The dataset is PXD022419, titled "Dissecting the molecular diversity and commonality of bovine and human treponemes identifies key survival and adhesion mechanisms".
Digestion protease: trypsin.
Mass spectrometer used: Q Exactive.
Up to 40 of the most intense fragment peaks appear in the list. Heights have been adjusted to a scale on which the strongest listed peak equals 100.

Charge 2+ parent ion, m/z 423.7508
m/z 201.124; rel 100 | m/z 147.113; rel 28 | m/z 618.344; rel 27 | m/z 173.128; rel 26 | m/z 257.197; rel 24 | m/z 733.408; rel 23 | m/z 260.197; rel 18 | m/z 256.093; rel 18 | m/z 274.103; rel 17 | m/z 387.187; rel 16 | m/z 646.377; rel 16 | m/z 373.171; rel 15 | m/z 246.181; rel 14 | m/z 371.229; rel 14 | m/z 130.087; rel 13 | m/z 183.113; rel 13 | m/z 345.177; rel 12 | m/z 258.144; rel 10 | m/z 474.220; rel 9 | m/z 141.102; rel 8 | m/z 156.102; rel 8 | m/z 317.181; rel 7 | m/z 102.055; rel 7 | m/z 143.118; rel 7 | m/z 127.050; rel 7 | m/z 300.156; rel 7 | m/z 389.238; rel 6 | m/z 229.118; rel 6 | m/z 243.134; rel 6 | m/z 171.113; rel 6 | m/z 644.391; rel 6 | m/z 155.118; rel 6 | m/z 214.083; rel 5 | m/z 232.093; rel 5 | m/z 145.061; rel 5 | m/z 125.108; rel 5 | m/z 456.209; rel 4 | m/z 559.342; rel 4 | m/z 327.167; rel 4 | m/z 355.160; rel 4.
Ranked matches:
1. LSSGIEIK | 0.99
Modified residues: none; Chemical formula: C37H67N9O13; Theoretical neutral mass: 845.4858 Da; Mass error: +1.4 ppm; Bonds covered: 7 of 7; From protein: V-type ATP synthase subunit E (atpE, A0A0B7GQ60); Location: 148-155; Measured neutral mass: 845.487 Da
Ions assigned:
mz,ion
102.055,imm(E)
127.050,int(SG-H2O)
130.087,y1-NH3
143.118,int(GI-CO)
145.061,int(SG)
147.113,y1
171.113,int(GI)
173.128,a2
183.113,b2-H2O
201.124,b2
214.083,int(SSG-H2O)
232.093,int(SSG)
243.134,int(IE)
258.144,int(SGI)
260.197,y2
300.156,int(GIE)
317.181,a4
327.167,b4-H2O
345.177,b4
371.229,y3-H2O
387.187,int(SGIE)
389.238,y3
559.342,y5
646.377,y6
733.408,y7